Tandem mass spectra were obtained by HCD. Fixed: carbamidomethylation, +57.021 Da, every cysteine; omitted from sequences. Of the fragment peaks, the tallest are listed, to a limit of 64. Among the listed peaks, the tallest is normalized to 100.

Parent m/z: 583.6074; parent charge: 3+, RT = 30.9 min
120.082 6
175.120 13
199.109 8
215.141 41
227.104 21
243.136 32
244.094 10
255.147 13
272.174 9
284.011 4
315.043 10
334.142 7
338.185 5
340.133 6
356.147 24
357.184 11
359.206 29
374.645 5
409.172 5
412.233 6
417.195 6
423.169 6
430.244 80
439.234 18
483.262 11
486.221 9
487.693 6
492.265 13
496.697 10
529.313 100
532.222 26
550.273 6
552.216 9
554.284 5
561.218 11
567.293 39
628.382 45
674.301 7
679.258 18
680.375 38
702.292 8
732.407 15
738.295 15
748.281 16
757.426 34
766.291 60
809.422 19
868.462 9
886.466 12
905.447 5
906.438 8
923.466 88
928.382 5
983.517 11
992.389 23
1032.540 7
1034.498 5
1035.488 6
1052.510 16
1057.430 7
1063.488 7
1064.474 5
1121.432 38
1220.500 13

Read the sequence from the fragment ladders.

Precursor: m/z 583.6074; charge: 3+; neutral mass: 1747.800 Da.

y series, read from the C-terminus, beginning at water plus a proton (19.018):
y1 175.120: +156.102 = R
y2 272.174: +97.054 = P
y3 359.206: +87.032 = S
y4 430.244: +71.038 = A
y5 529.313: +99.069 = V
y6 628.382: +99.069 = V
y7 757.426: +129.044 = E
y8 886.466: +129.040 = E
y9 983.517: +97.051 = P
Remainder from the last y ion to MH+: 765.29 = a stretch that the mass alone does not identify

Reading the b ions from the N-terminus, with a proton (1.007) as the start:
b 417.195: +416.188 = a stretch that the mass alone does not identify
b 532.222: +115.027 = D
b 679.258: +147.036 = M(+15.99)
b 766.291: +87.033 = S
b 992.389: +226.098 = a gap that could be E + P
b 1121.432: +129.043 = E
b 1220.500: +99.068 = V

From these steps alone: <gap 416.188>DM(+15.99)SPEEVVASPR.

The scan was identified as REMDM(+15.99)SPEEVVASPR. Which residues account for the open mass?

The gap of 416.188 is REM, calculated 416.184.
Total: 1747.787 Da calculated, 1747.800 Da from the precursor.

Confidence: 99%
Fragment assignments:
  175.120 y1
  199.109 int(PE-CO)
  227.104 int(PE)
  255.147 y2-NH3
  272.174 y2
  340.133 b5++
  356.147 int(PEE)
  359.206 y3
  374.645 b6-H2O++
  412.233 y4-H2O
  417.195 b3
  423.169 b7-H2O++
  430.244 y4
  483.262 y9-H2O++
  487.693 b8-H2O++
  492.265 y9++
  496.697 b8++
  529.313 y5
  532.222 b4
  552.216 b9-H2O++
  554.284 int(PEEVV)
  561.218 b9++
  628.382 y6
  679.258 b5
  702.292 b6-CH4SO
  738.295 a6
  748.281 b6-H2O
  757.426 y7
  766.291 b6
  868.462 y8-H2O
  886.466 y8
  983.517 y9
  992.389 b8
  1057.430 b9-CH4SO
  1121.432 b9
  1220.500 b10